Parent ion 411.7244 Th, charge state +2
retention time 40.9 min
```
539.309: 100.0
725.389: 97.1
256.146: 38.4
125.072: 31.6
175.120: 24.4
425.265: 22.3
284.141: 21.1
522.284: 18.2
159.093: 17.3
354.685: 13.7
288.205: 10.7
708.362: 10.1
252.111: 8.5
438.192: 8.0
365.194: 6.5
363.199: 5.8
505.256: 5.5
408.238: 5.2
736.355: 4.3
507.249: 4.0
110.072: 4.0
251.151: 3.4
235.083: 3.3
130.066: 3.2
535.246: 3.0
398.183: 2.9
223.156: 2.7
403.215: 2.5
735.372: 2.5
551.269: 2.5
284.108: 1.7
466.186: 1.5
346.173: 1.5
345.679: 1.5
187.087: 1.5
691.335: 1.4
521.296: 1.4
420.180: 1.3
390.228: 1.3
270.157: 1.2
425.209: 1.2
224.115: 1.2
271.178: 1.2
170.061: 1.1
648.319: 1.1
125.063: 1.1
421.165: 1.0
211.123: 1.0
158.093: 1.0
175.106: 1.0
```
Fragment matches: 110.072 = imm. H, 158.093 = y1-NH3, 159.093 = imm. W, 175.120 = y1, 223.156 = int HI-CO, 224.115 = int NH-CO, 251.151 = int HI, 252.111 = int NH, 256.146 = a2, 270.157 = y4^2+, 271.178 = y2-NH3, 284.141 = b2, 288.205 = y2, 354.685 = y5-NH3^2+, 363.199 = y5^2+, 365.194 = int NHI, 398.183 = b3, 403.215 = precursor-NH3^2+, 408.238 = y3-NH3, 425.265 = y3, 438.192 = int WNH, 507.249 = a4, 521.296 = y4-H2O, 522.284 = y4-NH3, 535.246 = b4, 539.309 = y4, 708.362 = y5-NH3, 725.389 = y5
Assignment: PWNHIR (confidence 98%)
Modifications: none; Error: +5.6 ppm; Bond coverage: 5 of 5; Protein match: L-aminoadipate-semialdehyde dehydrogenase-phosphopantetheinyl transferase (AASDHPPT, Q9NRN7); Taxon: Homo sapiens; Residues whose order the peaks leave open: none

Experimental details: Species: Homo sapiens. Ions fragmented via HCD.